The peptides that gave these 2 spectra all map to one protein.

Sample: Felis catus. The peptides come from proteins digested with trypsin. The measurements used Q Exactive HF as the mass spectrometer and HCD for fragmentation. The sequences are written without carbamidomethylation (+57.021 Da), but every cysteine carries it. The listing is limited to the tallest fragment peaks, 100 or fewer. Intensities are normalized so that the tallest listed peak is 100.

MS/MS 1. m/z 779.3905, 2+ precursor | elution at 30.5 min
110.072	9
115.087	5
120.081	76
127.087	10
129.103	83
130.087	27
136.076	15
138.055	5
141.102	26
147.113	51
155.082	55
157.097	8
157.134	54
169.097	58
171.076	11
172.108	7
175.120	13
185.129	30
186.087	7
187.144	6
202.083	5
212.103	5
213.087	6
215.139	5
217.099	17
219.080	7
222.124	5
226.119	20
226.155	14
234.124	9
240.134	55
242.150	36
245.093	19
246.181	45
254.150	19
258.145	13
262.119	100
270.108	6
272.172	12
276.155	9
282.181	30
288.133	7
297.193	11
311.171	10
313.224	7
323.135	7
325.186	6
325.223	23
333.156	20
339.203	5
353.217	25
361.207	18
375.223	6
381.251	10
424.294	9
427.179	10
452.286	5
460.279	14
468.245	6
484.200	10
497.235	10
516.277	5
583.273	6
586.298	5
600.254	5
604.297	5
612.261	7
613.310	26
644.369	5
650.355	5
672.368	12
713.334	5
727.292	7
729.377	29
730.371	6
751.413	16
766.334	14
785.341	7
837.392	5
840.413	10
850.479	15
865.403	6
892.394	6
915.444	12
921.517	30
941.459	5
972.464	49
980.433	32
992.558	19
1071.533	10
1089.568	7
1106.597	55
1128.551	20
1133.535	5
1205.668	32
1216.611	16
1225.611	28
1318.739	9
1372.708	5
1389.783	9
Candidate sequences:
- FNAPGVGGEGPDVDVK [99%]
Interpreted peaks:
- F immonium, 120.081
- y1-H2O+, 129.103
- y1-NH3+, 130.087
- y1+, 147.113
- internal-APG, 226.119
- a2+, 234.124
- b2-NH3+, 245.093
- y2+, 246.181
- internal-PGV, 254.150
- b2+, 262.119
- internal-GPD, 270.108
- internal-PGVG, 311.171
- internal-APGV, 325.186
- b3+, 333.156
- y3+, 361.207
- y4+, 460.279
- internal-PGVGGE, 497.235
- b6+, 586.298
- y13-H2O++, 604.297
- y13++, 613.310
- y7+, 729.377
- y8-H2O+, 840.413
- y9+, 915.444
- y10+, 972.464
- y11+, 1071.533
- y12+, 1128.551
- y13+, 1225.611

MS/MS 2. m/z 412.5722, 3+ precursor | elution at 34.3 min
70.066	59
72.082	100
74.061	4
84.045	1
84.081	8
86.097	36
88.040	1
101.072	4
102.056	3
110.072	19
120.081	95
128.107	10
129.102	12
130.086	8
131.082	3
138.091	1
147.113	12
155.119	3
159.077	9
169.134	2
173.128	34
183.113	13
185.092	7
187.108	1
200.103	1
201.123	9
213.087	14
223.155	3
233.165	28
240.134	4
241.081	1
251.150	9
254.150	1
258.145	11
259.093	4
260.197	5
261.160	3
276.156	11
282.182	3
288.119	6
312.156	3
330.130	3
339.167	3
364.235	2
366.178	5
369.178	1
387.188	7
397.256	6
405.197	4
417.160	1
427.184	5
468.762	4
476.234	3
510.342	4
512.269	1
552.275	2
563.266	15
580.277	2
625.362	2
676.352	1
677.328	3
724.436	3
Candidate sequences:
- VTVPDVDLHLK [99%]
Interpreted peaks:
- P immonium, 70.066
- V immonium, 72.082
- y1++, 74.061
- K-NH3 immonium, 84.081
- L/I immonium, 86.097
- D immonium, 88.040
- H immonium, 110.072
- y1-H2O+, 129.102
- y1-NH3+, 130.086
- y1+, 147.113
- a2+, 173.128
- b2-H2O+, 183.113
- internal-PD-CO, 185.092
- b2+, 201.123
- internal-PD, 213.087
- internal-LH-CO, 223.155
- internal-LH, 251.150
- y2+, 260.197
- b3-H2O+, 282.182
- internal-VPD, 312.156
- internal-DVD, 330.130
- internal-LHL, 364.235
- internal-DLH, 366.178
- y3+, 397.256
- internal-PDVD, 427.184
- y8++, 468.762
- y4+, 510.342
- b5+, 512.269
- y5+, 625.362
- internal-PDVDLH, 677.328
- y6+, 724.436

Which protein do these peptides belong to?
AHNAK nucleoprotein (AHNAK, A0ABI8ARF9).